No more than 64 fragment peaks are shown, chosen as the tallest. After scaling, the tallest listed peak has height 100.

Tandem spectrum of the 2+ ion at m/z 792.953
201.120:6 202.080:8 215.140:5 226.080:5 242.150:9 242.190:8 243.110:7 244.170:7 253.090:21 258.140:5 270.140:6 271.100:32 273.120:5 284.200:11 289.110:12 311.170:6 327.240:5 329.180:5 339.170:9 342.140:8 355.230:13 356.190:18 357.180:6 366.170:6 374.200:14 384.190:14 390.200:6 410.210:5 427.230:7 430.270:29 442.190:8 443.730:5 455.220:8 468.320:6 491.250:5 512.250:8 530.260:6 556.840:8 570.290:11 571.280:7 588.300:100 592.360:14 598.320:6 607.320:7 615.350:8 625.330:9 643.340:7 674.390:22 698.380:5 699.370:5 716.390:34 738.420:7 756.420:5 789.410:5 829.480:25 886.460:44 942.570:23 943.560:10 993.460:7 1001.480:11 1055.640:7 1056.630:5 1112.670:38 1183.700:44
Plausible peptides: {"GGSSIAGLLLKPTNEK": "secure, 99%"}
Modifications: none; Molecular formula: C69H121N19O23; Backbone bonds with an ion: 11 of 15; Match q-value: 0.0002; Order taken from the database: G1-S3, N14-K16
Peak annotations:
ion	m/z
b3	202.080
internal IAG	242.150
y2-18	258.140
b4-18	271.100
internal GLL	284.200
b4	289.110
internal SIAG	329.180
b5-18	384.190
y3	390.200
b6-18	455.220
y4	491.250
b7-18	512.250
b7	530.260
y10^2+	556.840
y5-18	570.290
y5-17	571.280
y5	588.300
y11^2+	592.360
a8	615.350
b8-18	625.330
b8	643.340
y6-18	698.380
y6-17	699.370
y6	716.390
b9-18	738.420
b9	756.420
y7	829.480
y8	942.570
y9	1055.640
y10	1112.670
y11	1183.700

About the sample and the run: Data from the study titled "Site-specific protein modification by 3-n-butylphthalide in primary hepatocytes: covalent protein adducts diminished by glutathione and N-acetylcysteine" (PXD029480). The sample was prepared from Rattus norvegicus. Proteins were cut into peptides with trypsin. What were the spectra measured on? Q Exactive HF-X.